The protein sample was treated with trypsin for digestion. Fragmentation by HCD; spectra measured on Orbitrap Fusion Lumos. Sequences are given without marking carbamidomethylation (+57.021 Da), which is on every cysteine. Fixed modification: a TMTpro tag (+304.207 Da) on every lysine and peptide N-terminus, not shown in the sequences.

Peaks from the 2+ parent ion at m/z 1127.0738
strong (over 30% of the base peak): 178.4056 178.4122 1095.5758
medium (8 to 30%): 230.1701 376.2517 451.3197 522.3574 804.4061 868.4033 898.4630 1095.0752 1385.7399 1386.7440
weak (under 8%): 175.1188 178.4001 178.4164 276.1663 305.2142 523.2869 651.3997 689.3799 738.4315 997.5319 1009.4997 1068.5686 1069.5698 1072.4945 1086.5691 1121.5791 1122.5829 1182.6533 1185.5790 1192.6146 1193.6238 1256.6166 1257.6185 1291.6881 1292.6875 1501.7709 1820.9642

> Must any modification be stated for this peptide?
Yes, this peptide has oxidation on M2.

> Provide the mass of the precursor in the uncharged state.
Evaluating 2 × (m/z − 1.00728) gives 2252.133 Da.

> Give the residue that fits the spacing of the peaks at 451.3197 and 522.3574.
The peaks are 71.0377 apart, matching alanine (A) with residue mass 71.0371.

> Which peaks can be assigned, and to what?
898.4630 (y5), 1095.0752 (parent-CH4SO(2+)), 1386.7440 (y10 13C), 451.3197 (y1), 522.3574 (y2), 804.4061 (b5-CH4SO), 376.2517 (b1), 868.4033 (b5), 1385.7399 (y10), 1069.5698 (y7 13C), 997.5319 (y6), 1292.6875 (b10-CH4SO 13C), 1068.5686 (y7), 738.4315 (y4), 1122.5829 (b8-CH4SO 13C), 1121.5791 (b8-CH4SO), 1257.6185 (b9 13C), 1185.5790 (b8), 305.2142 (whole tag), 1291.6881 (b10-CH4SO), 1072.4945 (b7), 523.2869 (b2), 1193.6238 (b9-CH4SO 13C), 1256.6166 (b9), 1192.6146 (b9-CH4SO), 651.3997 (y3), 689.3799 (b4-CH4SO)

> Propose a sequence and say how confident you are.
AM[+15.9949]TEDGFLAVCSEAK (0.99)